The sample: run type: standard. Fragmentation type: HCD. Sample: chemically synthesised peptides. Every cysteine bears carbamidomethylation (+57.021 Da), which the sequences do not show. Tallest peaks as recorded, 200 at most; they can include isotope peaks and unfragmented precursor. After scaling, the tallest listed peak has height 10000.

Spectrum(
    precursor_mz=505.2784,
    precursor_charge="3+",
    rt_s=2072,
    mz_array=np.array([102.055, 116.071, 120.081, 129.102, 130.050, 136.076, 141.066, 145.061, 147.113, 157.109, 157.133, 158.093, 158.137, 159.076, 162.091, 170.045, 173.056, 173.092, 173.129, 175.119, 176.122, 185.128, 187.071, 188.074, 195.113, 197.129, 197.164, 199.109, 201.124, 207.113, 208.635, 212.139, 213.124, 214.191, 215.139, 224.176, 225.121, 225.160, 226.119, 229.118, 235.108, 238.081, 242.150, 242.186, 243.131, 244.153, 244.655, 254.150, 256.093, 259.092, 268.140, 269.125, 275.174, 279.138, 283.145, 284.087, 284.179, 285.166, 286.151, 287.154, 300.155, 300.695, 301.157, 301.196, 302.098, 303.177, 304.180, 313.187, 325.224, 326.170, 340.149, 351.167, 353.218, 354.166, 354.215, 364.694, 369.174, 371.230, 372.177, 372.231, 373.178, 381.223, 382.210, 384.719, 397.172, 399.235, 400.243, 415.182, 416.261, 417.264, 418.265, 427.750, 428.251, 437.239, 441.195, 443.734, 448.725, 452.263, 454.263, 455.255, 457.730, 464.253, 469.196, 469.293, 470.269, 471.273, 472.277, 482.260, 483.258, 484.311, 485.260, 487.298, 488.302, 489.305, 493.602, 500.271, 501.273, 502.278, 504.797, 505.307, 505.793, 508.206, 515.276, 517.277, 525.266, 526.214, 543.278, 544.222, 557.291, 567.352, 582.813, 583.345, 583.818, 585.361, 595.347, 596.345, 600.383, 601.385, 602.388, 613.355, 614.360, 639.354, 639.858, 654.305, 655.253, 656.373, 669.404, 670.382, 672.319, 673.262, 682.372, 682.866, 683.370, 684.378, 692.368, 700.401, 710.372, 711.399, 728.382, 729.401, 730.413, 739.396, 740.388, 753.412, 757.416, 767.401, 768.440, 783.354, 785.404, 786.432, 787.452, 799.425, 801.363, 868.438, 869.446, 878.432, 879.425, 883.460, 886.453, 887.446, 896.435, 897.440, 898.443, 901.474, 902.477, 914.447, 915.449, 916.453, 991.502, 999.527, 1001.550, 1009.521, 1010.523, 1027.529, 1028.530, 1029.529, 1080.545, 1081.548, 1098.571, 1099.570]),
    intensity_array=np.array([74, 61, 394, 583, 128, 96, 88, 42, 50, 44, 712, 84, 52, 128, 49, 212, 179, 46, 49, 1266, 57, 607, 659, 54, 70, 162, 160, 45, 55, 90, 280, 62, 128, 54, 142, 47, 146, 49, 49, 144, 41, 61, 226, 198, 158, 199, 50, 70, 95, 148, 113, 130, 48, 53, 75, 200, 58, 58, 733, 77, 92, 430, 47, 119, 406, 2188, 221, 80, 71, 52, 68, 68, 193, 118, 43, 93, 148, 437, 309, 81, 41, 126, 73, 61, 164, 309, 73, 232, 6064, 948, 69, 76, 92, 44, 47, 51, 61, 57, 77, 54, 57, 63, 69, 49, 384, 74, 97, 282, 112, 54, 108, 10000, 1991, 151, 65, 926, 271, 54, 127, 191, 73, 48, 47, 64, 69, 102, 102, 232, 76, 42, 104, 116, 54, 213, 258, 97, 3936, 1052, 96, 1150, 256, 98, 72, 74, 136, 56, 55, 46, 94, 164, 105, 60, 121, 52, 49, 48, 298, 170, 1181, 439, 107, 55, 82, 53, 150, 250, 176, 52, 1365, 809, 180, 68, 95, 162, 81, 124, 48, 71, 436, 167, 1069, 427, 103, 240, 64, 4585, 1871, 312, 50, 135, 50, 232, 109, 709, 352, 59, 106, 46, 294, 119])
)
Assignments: y1 at 175.119; y2 at 303.177; y3 at 416.261; y3++ at 208.635; y4 at 487.298; y4++ at 244.153; y5 at 600.383; y5++ at 300.695; y8 at 901.474; b2 at 242.186; b3 at 371.230; b4 at 500.271; b5 at 613.355; b6 at 728.382; b6++ at 364.694; b7 at 785.404; b8 at 914.447; b8++ at 457.730; b9 at 1027.529; b10 at 1098.571; y1-H2O at 157.109; y1-NH3 at 158.093; y2-H2O at 285.166; y2-NH3 at 286.151; y3-NH3 at 399.235; y4-NH3 at 470.269; y7-H2O at 768.440; y7-H2O++ at 384.719; y8-H2O at 883.460; b2-H2O at 224.176; b2-NH3 at 225.160; b3-H2O at 353.218; b4-H2O at 482.260; b5-H2O at 595.347; b6-H2O at 710.372; b7-H2O at 767.401; b8-H2O at 896.435; b8-H2O++ at 448.725; b9-H2O at 1009.521; a2 at 214.191; a4 at 472.277; a5 at 585.361; a8 at 886.453; parent++ at 757.416; internal-DG-CO at 145.061; internal-LA-CO at 157.133; internal-GE-CO at 159.076; internal-DG at 173.056; internal-LA at 185.128; internal-GE at 187.071; internal-LD-CO at 201.124; internal-LD at 229.118; internal-LQ at 242.150; internal-EE at 259.092; internal-DGE-H2O at 284.087; internal-GEL at 300.155; internal-DGE at 302.098; internal-ALQ at 313.187; internal-LEE-H2O at 354.166; internal-LEE at 372.177; internal-ELDG at 415.182; internal-LEEL at 485.260; E immonium at 102.055; internal-LA-CO isotope at 158.137; y1 isotope at 176.122; internal-GE isotope at 188.074; y4++ isotope at 244.655; y2-NH3 isotope at 287.154; y5++ isotope at 301.196; y2 isotope at 304.180; b3 isotope at 372.231; internal-LEE isotope at 373.178; y3 isotope at 417.264; y3 2nd isotope at 418.265; y4-NH3 isotope at 471.273; y4 isotope at 488.302; y4 2nd isotope at 489.305; b4 isotope at 501.273; b4 2nd isotope at 502.278; y5 isotope at 601.385; y5 2nd isotope at 602.388; b5 isotope at 614.360; b8-H2O isotope at 897.440; b8-H2O 2nd isotope at 898.443; y8 isotope at 902.477; b8 isotope at 915.449; b8 2nd isotope at 916.453; b9-H2O isotope at 1010.523; b9 isotope at 1028.530; b9 2nd isotope at 1029.529; b10 isotope at 1099.570
Possible identities:
#1 KLEELDGELALQR, probability 99%
Modified residues: none; Calculated monoisotopic mass: 1512.8148 Da; Intensity explained: 83%; Measured neutral mass: 1512.813 Da; Residues the ladder does not order: K1-L2